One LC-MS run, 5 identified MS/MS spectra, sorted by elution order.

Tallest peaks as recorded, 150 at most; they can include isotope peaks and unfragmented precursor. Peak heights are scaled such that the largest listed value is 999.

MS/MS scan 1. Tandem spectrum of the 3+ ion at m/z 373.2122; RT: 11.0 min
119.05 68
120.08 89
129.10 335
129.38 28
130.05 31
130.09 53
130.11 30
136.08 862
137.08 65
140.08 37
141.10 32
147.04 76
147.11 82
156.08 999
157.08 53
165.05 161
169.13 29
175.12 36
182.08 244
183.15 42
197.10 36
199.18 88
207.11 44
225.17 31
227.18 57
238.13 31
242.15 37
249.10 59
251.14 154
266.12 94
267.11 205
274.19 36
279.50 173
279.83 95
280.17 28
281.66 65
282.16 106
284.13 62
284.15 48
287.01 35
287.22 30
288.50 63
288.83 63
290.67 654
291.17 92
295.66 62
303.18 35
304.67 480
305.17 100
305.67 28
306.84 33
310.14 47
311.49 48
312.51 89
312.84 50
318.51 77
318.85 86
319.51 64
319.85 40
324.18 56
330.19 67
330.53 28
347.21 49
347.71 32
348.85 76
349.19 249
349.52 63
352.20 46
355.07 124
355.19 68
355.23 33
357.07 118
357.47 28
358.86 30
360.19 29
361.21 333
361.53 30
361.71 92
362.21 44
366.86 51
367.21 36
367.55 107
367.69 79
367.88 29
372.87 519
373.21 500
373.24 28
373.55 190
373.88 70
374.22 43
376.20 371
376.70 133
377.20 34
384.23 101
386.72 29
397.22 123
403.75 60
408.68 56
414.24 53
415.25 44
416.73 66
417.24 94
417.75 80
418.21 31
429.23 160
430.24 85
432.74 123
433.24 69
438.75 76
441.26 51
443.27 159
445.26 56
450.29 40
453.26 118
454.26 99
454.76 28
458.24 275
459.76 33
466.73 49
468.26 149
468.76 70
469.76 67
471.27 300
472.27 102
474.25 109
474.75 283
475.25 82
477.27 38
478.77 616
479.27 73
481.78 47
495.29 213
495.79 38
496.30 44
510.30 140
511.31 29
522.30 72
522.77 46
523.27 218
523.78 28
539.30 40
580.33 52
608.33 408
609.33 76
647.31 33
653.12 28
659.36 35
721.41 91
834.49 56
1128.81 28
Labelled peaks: y1 at 156.08; p³⁺ at 373.21; b5²⁺ at 304.67; b5 at 608.33; b6²⁺ at 361.21; b4 at 471.27; y2-NH3 at 267.11; p³⁺+i at 373.55; a4 at 443.27; y4 at 510.30; y3 at 397.22; b4-H2O at 453.26; b4+i at 472.27; b3 at 384.23; b5²⁺+i at 305.17; y2-H2O at 266.12; b6²⁺+i at 361.71; b6 at 721.41; b7²⁺ at 417.75; b5+i at 609.33; p³⁺+2i at 373.88; y2 at 284.13; b5-H2O²⁺ at 295.66; b7 at 834.49; y5²⁺ at 324.18; y1+i at 157.08; a5 at 580.33; b8²⁺ at 481.78; b6-H2O²⁺ at 352.20; p³⁺+3i at 374.22; p-H2O³⁺ at 367.21; LIQ internal at 355.23; y4+i at 511.31; b5²⁺+2i at 305.67
Interpretation: RLNSHLIQH (prob. 99%)
Elemental formula: C48H80N18O13 | Theoretical neutral mass: 1116.6152 Da | Bonds covered: 6 of 8 | Protein match: Zinc finger protein 655 (ZNF655, Q8N720) | Position in protein: 390-398

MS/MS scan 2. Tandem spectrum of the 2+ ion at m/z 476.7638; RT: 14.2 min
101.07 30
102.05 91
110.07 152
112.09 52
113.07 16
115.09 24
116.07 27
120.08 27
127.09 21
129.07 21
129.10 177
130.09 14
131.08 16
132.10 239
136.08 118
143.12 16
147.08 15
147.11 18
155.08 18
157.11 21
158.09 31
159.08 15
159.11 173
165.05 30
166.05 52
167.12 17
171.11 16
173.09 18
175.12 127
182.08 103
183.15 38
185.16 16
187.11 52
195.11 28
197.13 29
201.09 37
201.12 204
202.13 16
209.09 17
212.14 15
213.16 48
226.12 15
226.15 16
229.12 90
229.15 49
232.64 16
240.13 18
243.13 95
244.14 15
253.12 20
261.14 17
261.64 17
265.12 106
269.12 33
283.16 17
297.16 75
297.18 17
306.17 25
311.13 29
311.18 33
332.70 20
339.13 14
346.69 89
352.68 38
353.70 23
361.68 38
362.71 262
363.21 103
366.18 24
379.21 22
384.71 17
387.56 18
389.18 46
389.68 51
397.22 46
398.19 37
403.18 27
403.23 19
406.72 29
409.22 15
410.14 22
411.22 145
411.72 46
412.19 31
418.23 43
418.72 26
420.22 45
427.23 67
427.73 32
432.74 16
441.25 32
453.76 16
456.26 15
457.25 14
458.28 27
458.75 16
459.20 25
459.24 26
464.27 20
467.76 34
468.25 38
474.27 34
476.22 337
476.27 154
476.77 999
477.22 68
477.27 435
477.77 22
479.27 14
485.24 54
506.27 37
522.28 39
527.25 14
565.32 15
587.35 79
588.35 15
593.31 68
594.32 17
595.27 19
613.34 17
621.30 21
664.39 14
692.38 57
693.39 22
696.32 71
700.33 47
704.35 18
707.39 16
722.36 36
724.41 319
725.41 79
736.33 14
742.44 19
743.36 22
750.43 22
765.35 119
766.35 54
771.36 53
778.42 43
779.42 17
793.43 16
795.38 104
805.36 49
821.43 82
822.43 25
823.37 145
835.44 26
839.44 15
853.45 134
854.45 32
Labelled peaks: p²⁺ at 476.77; p²⁺+i at 477.27; y6 at 724.41; y6²⁺ at 362.71; y1 at 132.10; a2 at 201.12; immonium H at 110.07; b7²⁺ at 411.22; y7 at 853.45; y6²⁺+i at 363.21; y2-H2O at 243.13; immonium E at 102.05; b2 at 229.12; b6²⁺ at 346.69; b7 at 821.43; y6+i at 725.41; y5 at 587.35; y7²⁺ at 427.23; b6 at 692.38; immonium R-NH3 at 112.09; b7²⁺+i at 411.72; y7-H2O²⁺ at 418.23; b4 at 522.28; p-NH3²⁺ at 468.25; p-H2O²⁺ at 467.76; b5²⁺ at 311.18; y7²⁺+i at 427.73; y7+i at 854.45; y7-H2O²⁺+i at 418.72; y7-H2O at 835.44; b7+i at 822.43; b3 at 366.18; y6-H2O²⁺ at 353.70; b6+i at 693.39; p²⁺+2i at 477.77; HRVA internal at 464.27; y2 at 261.14; b4²⁺ at 261.64; a7 at 793.43; a2+i at 202.13; y5+i at 588.35; RVAE internal at 456.26; y2-H2O+i at 244.14; a6 at 664.39
Interpretation: VEHRVAEL (prob. 99%)
Elemental formula: C41H69N13O13 | Theoretical neutral mass: 951.5138 Da | Bonds covered: 7 of 7 | Protein match: TELO2-interacting protein 1 homolog (TTI1, O43156) | Position in protein: 264-271

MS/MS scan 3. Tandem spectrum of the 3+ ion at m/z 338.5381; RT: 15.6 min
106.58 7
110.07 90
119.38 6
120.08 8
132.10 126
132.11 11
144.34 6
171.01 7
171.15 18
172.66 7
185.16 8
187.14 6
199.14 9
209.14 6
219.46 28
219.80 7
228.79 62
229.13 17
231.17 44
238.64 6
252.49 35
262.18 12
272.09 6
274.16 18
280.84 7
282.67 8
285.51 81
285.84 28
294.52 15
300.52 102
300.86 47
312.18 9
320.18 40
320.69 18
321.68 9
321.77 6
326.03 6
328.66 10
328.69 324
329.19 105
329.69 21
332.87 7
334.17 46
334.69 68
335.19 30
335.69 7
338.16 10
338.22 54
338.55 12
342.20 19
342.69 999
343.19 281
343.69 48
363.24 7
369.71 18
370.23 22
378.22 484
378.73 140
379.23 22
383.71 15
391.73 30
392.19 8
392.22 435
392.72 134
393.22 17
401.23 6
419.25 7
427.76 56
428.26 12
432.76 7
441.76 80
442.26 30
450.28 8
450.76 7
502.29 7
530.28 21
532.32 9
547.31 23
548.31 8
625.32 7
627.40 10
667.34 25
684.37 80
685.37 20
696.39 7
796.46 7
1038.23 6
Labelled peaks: b5²⁺ at 342.69; b6²⁺ at 392.22; b5²⁺+i at 343.19; b6²⁺+i at 392.72; y1 at 132.10; immonium H at 110.07; b5 at 684.37; b7²⁺ at 441.76; b5²⁺+2i at 343.69; b5-NH3²⁺ at 334.17; y2 at 231.17; b7²⁺+i at 442.26; b5-NH3 at 667.34; b4 at 547.31; b4-NH3 at 530.28; b5+i at 685.37; VV-CO internal at 171.15; b4²⁺ at 274.16; b6²⁺+2i at 393.22; b6-NH3²⁺ at 383.71; VV internal at 199.14; b4+i at 548.31; b3²⁺ at 238.64
Interpretation: RRYAHVVL (prob. 98%)
Elemental formula: C46H76N16O10 | Theoretical neutral mass: 1012.5930 Da | Bonds covered: 5 of 7 | Protein match: Small ribosomal subunit protein uS13 (RPS18, P62269) | Position in protein: 38-45

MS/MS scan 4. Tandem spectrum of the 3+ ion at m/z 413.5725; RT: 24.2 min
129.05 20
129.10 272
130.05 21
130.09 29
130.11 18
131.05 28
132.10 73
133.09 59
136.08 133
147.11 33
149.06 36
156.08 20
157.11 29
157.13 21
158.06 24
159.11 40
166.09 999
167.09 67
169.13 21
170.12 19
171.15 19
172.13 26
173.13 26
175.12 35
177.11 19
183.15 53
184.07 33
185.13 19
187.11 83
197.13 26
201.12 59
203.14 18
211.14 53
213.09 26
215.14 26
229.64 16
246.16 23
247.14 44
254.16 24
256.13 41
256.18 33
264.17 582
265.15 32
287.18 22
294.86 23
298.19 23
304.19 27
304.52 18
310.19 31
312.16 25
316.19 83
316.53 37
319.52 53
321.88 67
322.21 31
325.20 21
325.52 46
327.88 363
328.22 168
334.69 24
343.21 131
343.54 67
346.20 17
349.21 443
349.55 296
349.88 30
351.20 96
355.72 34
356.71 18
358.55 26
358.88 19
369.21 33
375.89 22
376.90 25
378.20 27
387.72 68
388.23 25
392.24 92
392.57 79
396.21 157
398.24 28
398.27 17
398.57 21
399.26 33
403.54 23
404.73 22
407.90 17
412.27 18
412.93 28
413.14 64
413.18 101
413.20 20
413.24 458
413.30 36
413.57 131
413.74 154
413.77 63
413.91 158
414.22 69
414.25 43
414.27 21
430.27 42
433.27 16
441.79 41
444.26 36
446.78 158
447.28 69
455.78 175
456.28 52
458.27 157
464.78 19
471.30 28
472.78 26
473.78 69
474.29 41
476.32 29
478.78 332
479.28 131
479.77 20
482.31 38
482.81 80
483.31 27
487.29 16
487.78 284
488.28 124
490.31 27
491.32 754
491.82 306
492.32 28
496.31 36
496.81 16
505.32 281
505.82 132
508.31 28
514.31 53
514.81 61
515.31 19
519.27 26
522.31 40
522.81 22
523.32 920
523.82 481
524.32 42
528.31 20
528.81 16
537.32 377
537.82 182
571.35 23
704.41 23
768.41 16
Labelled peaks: y1 at 166.09; b9²⁺ at 537.32; b8-H2O²⁺ at 478.78; b8²⁺ at 487.78; b9²⁺+i at 537.82; p³⁺+i at 413.91; p³⁺ at 413.57; b3 at 343.21; b8-H2O²⁺+i at 479.28; b8²⁺+i at 488.28; p-CH4SO³⁺ at 392.24; p-CH4SO³⁺+i at 392.57; b6²⁺ at 387.72; y1+i at 167.09; y2-H2O at 247.14; b7²⁺ at 444.26; b2 at 256.18; y2 at 265.15; b4 at 471.30; b6²⁺+i at 388.23; y6-CH4SO at 704.41; b3-H2O at 325.20; b9-H2O²⁺ at 528.31; b9-NH3²⁺ at 528.81; y6 at 768.41
Interpretation: RVSKM[Oxidation]RLSVF (prob. 99%)
Elemental formula: C54H95N17O14S | Theoretical neutral mass: 1237.6965 Da | Bonds covered: 7 of 9 | Protein match: E3 ubiquitin-protein ligase RNF213 (RNF213, Q63HN8) | Position in protein: 3580-3589

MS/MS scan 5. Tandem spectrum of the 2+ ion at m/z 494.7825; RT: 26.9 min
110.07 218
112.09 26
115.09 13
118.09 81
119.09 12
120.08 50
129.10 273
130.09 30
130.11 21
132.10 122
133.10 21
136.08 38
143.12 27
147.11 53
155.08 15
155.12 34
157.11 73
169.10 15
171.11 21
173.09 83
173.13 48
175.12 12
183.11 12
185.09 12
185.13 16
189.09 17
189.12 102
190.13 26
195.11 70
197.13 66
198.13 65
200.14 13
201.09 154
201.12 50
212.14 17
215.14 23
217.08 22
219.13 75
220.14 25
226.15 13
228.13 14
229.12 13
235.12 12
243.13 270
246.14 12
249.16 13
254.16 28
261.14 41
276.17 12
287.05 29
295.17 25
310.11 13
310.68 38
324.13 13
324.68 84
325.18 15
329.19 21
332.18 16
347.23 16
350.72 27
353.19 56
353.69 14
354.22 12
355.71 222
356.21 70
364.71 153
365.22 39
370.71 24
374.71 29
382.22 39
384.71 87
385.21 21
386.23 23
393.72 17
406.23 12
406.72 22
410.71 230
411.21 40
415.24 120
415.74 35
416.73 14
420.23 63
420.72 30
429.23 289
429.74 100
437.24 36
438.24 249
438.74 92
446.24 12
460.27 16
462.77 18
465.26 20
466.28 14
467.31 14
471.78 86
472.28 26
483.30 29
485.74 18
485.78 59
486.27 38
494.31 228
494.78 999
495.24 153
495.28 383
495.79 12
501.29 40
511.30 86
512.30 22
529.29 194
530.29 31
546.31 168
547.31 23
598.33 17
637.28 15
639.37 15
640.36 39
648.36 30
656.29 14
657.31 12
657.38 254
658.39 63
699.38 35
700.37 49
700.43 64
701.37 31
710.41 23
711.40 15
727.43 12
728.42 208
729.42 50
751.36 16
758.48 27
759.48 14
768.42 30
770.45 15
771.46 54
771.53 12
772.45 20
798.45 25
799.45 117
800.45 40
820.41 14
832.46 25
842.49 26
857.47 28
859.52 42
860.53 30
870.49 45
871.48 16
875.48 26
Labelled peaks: p²⁺ at 494.78; p²⁺+i at 495.28; b8²⁺ at 429.23; y2-H2O at 243.13; b6 at 657.38; b7-H2O²⁺ at 355.71; b7 at 728.42; b5 at 529.29; b7²⁺ at 364.71; y1 at 132.10; b8²⁺+i at 429.74; b7-H2O²⁺+i at 356.21; a7 at 700.43; b6+i at 658.39; b8-H2O²⁺ at 420.23; p-H2O²⁺ at 485.78; immonium F at 120.08; b7+i at 729.42; y2 at 261.14; a5 at 501.29; b6-NH3 at 640.36; b4 at 382.22; b7²⁺+i at 365.22; p-NH3²⁺ at 486.27; b5+i at 530.29; b8-NH3²⁺ at 420.72; b8 at 857.47; b2 at 254.16; immonium R-NH3 at 112.09; b7-H2O at 710.41; y1+i at 133.10; b6²⁺ at 329.19; y3 at 332.18; y4 at 460.27; b6-H2O at 639.37; y8²⁺ at 416.73; p²⁺+2i at 495.79; a4 at 354.22
Interpretation: RPGAFKAEL (prob. 99%)
Elemental formula: C45H73N13O12 | Theoretical neutral mass: 987.5502 Da | Bonds covered: 7 of 8 | Protein match: Myeloid-derived growth factor (MYDGF, Q969H8) | Position in protein: 151-159

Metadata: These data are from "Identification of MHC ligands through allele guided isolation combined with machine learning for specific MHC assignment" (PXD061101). Source organism: Homo sapiens. Experimental condition: strain: LP-1; material: cell line MHC class I immunopeptides; extract: sequential acetonitrile elution (mix). Which protease was used? None; the peptides were measured undigested. How were the spectra acquired? On Q Exactive, using HCD.